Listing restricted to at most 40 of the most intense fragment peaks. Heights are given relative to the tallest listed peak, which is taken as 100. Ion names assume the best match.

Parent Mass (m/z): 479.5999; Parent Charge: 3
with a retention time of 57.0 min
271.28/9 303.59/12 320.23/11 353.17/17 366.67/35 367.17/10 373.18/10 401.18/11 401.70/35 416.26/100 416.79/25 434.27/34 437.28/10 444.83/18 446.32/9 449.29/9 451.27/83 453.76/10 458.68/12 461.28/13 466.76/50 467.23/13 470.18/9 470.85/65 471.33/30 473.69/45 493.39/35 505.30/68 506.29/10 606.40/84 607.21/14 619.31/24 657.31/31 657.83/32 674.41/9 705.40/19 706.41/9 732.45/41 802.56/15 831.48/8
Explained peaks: {"303.59": "y(5)(2+)", "353.17": "y(6)(2+)", "416.26": "b(5)(2+) or y(3)-H2O", "434.27": "y(3)", "466.76": "b(6)(2+)", "473.69": "parent-H2O(3+)", "493.39": "b(7)-H2O(2+)", "505.30": "y(4)", "506.29": "y(4) isotope", "606.40": "y(5)", "607.21": "y(5) isotope", "619.31": "b(3)", "705.40": "y(6)", "706.41": "y(6) isotope", "732.45": "b(4)", "831.48": "b(5)"}
Putative peptide: [TMTpro]-NAELVTAC[Carbamidomethyl]VR
Certainty: 99%
Next best: none
Mods: a TMTpro tag on the N-terminus and carbamidomethylation on C8; Chemical formula: C54[13C]7H106N16[15N]2O19S; Mass error: +0.1 ppm; Share of listed intensity explained: 53%; Backbone bonds with an ion: 5 of 9; Source protein: SD-repeat containing protein B domain-containing protein (KY5_0206c, A0A291Q152); Location: 171-180; Species: Streptomyces formicae

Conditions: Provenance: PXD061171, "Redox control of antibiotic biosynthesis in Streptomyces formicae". Organism: Streptomyces formicae. Conditions of this sample: material: whole-cell biomass; medium: SFM agar; time: 5 days growth. The protease used was trypsin. Data were collected with CID fragmentation on Orbitrap Eclipse. MS2 resolution: low (0.5 m/z tolerance).